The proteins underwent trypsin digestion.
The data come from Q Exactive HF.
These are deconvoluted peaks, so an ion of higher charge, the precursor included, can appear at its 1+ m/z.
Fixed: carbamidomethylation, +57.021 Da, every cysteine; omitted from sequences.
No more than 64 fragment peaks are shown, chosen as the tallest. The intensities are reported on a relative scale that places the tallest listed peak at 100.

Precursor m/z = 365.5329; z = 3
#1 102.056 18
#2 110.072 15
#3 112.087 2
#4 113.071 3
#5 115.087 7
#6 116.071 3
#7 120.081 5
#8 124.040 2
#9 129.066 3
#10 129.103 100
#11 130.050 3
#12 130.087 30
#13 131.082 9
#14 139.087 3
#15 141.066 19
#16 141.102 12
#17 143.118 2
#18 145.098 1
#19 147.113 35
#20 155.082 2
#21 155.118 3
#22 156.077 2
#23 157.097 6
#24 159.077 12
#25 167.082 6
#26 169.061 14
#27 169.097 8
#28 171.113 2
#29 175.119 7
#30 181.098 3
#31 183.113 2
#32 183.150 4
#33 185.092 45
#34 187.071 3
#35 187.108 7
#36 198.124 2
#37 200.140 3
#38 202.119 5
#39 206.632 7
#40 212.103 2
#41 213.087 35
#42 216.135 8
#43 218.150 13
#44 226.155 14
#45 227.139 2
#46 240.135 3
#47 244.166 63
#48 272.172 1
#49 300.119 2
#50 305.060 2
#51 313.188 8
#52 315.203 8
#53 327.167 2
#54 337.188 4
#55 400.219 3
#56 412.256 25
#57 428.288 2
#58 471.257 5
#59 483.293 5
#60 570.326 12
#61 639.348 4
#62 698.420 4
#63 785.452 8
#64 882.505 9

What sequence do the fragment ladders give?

At charge 3+, a precursor m/z of 365.5329 gives a neutral mass of 1093.577 Da.

Stepping through the y ions from the C-terminus, beginning from water plus a proton (19.018):
y1 147.113: +128.095 = K
y2 244.166: +97.053 = P
y3 315.203: +71.037 = A
y4 412.256: +97.053 = P
y5 483.293: +71.037 = A
y6 570.326: +87.033 = S
y7 698.420: +128.094 = K
y8 785.452: +87.032 = S
y9 882.505: +97.053 = P
Mass difference, last y ion to MH+: 212.08 = a gap consistent with D + P

From these steps alone: [212.08]PSKSAPAPK.

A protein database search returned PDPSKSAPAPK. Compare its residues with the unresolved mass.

Gap 212.08 -> PD (212.080)
The peptide's calculated mass is 1093.577 Da.

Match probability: 0.99
Annotation: y1-H2O (129.103); y1-NH3 (130.087); int SA-CO (131.082); int SA-H2O (141.066); int AP-CO (141.102); y1 (147.113); int SA (159.077); int AP (169.097); a2 (185.092); int SK-H2O (198.124); y4^2+ (206.632); b2 (213.087); int SK (216.135); y2-H2O (226.155); y2-NH3 (227.139); int APA (240.135); y2 (244.166); int DPS (300.119); int PSK (313.188); y3 (315.203); int SAPA (327.167); int APAP (337.188); int PSKS (400.219); y4 (412.256); int PSKSA (471.257); y5 (483.293); y6 (570.326); y7 (698.420); y8 (785.452); y9 (882.505)